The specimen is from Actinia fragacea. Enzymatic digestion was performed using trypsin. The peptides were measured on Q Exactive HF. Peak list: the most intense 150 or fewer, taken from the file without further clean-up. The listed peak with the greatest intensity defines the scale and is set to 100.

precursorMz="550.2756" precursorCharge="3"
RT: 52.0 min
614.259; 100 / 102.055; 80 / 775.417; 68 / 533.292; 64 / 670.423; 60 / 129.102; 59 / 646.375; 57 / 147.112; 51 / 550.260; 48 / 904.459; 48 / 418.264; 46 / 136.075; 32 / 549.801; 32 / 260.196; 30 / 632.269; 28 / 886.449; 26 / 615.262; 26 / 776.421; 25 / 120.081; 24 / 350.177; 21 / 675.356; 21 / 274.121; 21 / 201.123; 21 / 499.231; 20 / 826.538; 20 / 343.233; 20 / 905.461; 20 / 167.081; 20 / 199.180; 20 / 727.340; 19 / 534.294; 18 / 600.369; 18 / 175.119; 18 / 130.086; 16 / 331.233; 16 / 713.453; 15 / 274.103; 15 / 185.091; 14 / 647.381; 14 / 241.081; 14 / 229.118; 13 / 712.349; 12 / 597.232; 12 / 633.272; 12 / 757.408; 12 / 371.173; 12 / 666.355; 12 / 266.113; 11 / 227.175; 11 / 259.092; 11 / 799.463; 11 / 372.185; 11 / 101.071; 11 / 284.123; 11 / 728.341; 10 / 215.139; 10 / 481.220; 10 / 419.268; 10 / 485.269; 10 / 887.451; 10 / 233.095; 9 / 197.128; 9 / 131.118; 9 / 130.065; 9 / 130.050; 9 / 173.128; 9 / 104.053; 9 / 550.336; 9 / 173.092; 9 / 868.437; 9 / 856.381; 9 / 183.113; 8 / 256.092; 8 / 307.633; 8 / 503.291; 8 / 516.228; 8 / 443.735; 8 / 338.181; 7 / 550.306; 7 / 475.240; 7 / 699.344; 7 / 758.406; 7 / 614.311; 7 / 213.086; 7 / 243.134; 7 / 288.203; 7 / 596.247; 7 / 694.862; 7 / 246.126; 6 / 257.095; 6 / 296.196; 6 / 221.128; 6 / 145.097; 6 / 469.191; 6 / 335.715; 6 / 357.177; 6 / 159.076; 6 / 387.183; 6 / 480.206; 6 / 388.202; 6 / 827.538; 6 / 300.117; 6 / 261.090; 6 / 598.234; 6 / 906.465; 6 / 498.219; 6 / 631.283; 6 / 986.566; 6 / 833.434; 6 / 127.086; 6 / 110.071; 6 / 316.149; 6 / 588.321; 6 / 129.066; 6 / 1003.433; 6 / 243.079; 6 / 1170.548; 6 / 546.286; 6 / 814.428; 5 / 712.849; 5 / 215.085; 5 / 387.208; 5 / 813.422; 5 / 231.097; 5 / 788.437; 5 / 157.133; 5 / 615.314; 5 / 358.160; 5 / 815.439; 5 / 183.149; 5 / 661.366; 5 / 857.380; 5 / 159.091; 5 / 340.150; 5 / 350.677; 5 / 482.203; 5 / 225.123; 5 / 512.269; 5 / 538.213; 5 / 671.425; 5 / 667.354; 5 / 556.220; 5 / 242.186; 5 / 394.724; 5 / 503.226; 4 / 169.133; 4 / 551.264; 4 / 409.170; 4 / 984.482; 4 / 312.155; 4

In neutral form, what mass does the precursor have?
Evaluating 3 × (m/z − 1.00728) gives 1647.805 Da.

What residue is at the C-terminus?
K = lysine.

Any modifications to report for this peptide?
None to report.

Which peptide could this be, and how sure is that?
EMKQDIEELDSALK - 99%

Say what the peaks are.
101.071 → Imm-Q
102.055 → a1
104.053 → Imm-M
129.102 → y1-H2O
130.086 → y1-NH3
147.112 → y1
159.076 → int(SA)
201.123 → y4-NH3(2+)
215.139 → int(IE-CO)
225.123 → int(IE-H2O)
229.118 → int(DI)
231.097 → int(EE-CO)
233.095 → a2
241.081 → int(EE-H2O)
242.186 → y2-H2O
243.079 → b2-H2O
243.134 → int(IE)
256.092 → int(DSA-H2O)
259.092 → int(EE)
260.196 → y2
261.090 → b2
274.103 → int(DSA)
307.633 → b5-H2O(2+)
316.149 → int(LDS)
331.233 → y3
340.150 → int(DIE-H2O)
357.177 → int(QDI)
358.160 → int(DIE)
371.173 → b3-H2O
372.185 → int(KQD)
387.183 → int(LDSA)
388.202 → int(MKQ)
418.264 → y4
419.268 → y4+i
485.269 → int(KQDI)
499.231 → b4-H2O
503.226 → int(MKQD)
533.292 → y5
534.294 → y5+i
614.259 → b5-H2O
615.262 → b5-H2O+i
632.269 → b5
633.272 → b5+i
646.375 → y6
647.381 → y6+i
694.862 → y12(2+)
727.340 → b6-H2O
728.341 → b6-H2O+i
757.408 → y7-H2O
758.406 → y7-H2O+i
775.417 → y7
776.421 → y7+i
856.381 → b7-H2O
857.380 → b7-H2O+i
886.449 → y8-H2O
887.451 → y8-H2O+i
904.459 → y8
905.461 → y8+i
906.465 → y8+2i
1003.433 → b8

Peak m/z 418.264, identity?
The ion y4 accounts for m/z 418.264: the last 4 residues (SALK), charge 1+.